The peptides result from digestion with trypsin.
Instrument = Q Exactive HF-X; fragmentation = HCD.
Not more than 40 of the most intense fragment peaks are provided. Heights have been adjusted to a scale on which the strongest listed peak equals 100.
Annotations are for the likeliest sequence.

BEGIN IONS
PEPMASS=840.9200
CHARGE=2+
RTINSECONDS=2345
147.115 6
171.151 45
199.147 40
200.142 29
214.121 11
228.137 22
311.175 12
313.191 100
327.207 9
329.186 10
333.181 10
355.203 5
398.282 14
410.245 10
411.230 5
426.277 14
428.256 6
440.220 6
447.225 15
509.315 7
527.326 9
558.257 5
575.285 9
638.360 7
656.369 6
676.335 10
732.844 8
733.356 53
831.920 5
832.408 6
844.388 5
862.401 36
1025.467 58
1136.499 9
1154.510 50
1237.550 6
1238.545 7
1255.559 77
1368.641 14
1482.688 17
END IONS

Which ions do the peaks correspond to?
  147.12 y1
  333.18 y3
  447.23 y4
  575.29 y5
  676.34 y6
  733.36 y7
  862.40 y8
  1025.47 y9
  1154.51 y10
  1255.56 y11
  1368.64 y12
  1482.69 y13
  199.15 b2
  313.19 b3
  426.28 b4
  527.33 b5
  656.37 b6
  558.26 y5-NH3
  844.39 y8-H2O
  1136.50 y10-H2O
  1237.55 y11-H2O
  732.84 y13-H2O²⁺
  509.32 b5-H2O
  638.36 b6-H2O
  171.15 a2
  398.28 a4
  831.92 parent-H2O²⁺
  832.41 parent-NH3²⁺
  200.14 int(NL-CO)
  214.12 int(VN)
  228.14 int(NL)
  311.18 int(NLT-H2O)
  327.21 int(VNL)
  329.19 int(NLT)
  428.26 int(VNLT)
  1238.55 y11-H2O 13C

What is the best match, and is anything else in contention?
VVNLTEYEGTQNGEK
Confidence: firm